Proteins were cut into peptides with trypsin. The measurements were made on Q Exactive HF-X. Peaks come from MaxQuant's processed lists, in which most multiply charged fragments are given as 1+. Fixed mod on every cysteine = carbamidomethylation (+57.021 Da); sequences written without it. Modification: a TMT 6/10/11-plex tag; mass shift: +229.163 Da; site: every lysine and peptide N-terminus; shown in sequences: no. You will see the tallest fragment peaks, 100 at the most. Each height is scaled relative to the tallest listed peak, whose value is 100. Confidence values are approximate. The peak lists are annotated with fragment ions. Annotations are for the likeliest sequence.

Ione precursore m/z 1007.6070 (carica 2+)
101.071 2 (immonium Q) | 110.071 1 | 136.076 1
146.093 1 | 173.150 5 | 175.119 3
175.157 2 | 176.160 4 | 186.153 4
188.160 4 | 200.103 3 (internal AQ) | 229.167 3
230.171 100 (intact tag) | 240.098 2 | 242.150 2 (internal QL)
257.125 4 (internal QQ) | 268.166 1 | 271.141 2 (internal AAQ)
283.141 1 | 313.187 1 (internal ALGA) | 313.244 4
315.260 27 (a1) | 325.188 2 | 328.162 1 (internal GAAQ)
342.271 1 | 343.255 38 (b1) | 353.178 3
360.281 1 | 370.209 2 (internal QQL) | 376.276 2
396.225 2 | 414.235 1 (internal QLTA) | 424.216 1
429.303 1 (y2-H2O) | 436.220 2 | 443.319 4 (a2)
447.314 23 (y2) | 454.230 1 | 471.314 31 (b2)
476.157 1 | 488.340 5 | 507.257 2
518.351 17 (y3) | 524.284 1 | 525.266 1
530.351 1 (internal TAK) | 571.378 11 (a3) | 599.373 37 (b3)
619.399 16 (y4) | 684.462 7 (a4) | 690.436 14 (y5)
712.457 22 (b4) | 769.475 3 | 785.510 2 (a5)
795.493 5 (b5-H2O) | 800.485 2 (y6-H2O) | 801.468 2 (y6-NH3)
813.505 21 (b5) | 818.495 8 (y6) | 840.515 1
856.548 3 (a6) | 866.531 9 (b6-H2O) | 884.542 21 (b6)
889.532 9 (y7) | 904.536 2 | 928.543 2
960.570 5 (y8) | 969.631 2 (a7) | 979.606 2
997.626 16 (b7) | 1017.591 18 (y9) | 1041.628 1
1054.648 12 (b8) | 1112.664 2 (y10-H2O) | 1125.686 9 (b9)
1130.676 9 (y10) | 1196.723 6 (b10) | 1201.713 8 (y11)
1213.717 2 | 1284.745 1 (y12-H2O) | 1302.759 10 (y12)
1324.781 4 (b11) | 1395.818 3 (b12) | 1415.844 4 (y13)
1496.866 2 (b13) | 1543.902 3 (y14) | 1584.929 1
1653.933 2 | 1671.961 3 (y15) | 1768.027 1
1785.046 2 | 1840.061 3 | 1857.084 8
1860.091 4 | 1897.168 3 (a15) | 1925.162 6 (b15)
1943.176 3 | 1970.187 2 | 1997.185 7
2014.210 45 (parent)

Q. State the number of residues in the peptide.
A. Residues: 16.

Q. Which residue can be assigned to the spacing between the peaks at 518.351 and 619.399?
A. With a residue mass of 101.048, threonine (T) matches the gap of 101.048.

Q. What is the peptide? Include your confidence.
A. IQQLTALGAAQATAKA
Match confidence: 99%

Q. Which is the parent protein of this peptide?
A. Prefoldin subunit 5 (PFDN5, Q99471), residues 139 to 154.